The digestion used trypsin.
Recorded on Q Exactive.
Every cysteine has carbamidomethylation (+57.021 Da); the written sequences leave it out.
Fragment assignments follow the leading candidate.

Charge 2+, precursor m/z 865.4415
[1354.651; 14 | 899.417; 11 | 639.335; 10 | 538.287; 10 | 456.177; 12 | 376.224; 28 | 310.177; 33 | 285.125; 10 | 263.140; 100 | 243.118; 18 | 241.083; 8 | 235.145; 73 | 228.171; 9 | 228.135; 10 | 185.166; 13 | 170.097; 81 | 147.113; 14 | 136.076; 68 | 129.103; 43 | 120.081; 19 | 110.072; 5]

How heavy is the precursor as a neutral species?
Mass (neutral) 1728.868 Da, computed as (m/z − 1.00728) × 2.

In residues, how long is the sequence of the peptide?
A total of 14 residues.

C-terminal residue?
K, that is, lysine.

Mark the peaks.
147.113 -> y1 +K, 310.177 -> y2 +Y, 538.287 -> y4 +DL, 639.335 -> y5 +T, 899.417 -> y7 +ME, 1354.651 -> y11, 263.140 -> b2 +VY, 376.224 -> b3 +I, 129.103 -> y1-H2O, 235.145 -> a2, 228.135 -> int VQ, 136.076 -> imm(Y)

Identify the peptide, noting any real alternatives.
  VYIVQDLMETDLYK - 99%